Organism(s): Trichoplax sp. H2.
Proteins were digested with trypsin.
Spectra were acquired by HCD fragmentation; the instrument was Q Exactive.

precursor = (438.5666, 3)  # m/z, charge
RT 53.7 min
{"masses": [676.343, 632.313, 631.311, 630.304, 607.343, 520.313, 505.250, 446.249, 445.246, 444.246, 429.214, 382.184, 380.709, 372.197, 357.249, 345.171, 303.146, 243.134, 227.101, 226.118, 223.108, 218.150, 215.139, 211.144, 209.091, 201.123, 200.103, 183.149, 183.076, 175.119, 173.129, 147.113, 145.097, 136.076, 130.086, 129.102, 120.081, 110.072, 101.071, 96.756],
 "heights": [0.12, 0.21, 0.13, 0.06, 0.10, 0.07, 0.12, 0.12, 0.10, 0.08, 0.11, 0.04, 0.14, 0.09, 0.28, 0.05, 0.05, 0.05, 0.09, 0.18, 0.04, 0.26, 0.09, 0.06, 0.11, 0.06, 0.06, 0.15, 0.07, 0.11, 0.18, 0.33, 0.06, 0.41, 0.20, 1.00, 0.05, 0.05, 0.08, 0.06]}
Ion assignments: y1 147.11 | y3 357.25 | y4 520.31 | y5 607.34 | b4 505.25 | y1-H2O 129.10 | y1-NH3 130.09 | b2-NH3 303.15 | b6-H2O(2+) 345.17 | immonium Q 101.07 | immonium Y 136.08
Best hit: YRGQTTSYPIK
Match confidence: 0.99
Theoretical neutral mass: 1312.6776 Da | Bonds covered: 5 of 10 | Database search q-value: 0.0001 | Source protein: Translocon Sec61/SecY plug domain-containing protein (TRIADDRAFT_63808, B3RQT2) | Position in protein: 282-292 | Order not shown by the fragments: Y1-Q4, P9-I10